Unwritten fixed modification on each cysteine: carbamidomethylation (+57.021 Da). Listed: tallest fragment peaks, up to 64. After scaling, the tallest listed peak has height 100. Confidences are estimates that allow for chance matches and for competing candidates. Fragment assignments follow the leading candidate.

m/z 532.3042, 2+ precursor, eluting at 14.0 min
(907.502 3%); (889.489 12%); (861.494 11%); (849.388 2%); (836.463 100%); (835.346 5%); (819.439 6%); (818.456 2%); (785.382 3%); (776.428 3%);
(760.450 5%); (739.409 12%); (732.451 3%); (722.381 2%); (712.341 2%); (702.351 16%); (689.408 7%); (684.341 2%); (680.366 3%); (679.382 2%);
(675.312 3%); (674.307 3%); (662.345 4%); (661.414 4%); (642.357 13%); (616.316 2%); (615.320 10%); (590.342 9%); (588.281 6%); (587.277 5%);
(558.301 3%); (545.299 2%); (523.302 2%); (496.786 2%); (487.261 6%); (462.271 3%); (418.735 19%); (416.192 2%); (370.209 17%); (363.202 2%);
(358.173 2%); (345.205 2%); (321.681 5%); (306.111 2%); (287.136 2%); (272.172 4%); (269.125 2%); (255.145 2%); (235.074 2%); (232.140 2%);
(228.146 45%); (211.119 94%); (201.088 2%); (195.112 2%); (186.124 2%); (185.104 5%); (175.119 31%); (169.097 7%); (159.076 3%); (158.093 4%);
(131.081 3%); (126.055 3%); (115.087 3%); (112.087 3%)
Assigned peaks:
175.12  y1+ +R
545.30  y5+
642.36  y6+ +P
321.68  y6++
739.41  y7+ +P
370.21  y7++
836.46  y8+ +P
418.74  y8++
496.79  y9++ +R
228.15  b2+ +AR
590.34  b6+
689.41  b7+ +V
345.21  b7++
760.45  b8+ +A
889.49  b9+ +E
158.09  y1-NH3+
287.14  y2-NH3+
358.17  y3-NH3+
722.38  y7-NH3+
818.46  y8-H2O+
819.44  y8-NH3+
211.12  b2-NH3+
661.41  a7+
732.45  a8+
861.49  a9+
523.30  p-H2O++
169.10  int PA
195.11  int PP
201.09  int AE
363.20  int PPPA
462.27  int PPPAV
112.09  immonium R-NH3
Candidates:
1. ARPPPAVAER (prob. 0.99)
Formula: C46H78N16O13 | Error: +0.4 ppm | Share of listed intensity explained: 79% | Bond coverage: 9 of 9 | Neutral mass: 1062.594 Da | Residues the ladder does not order: none

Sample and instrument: The sample: run type: standard. Note that fragmentation was by HCD. These are synthetic peptides, not a digest.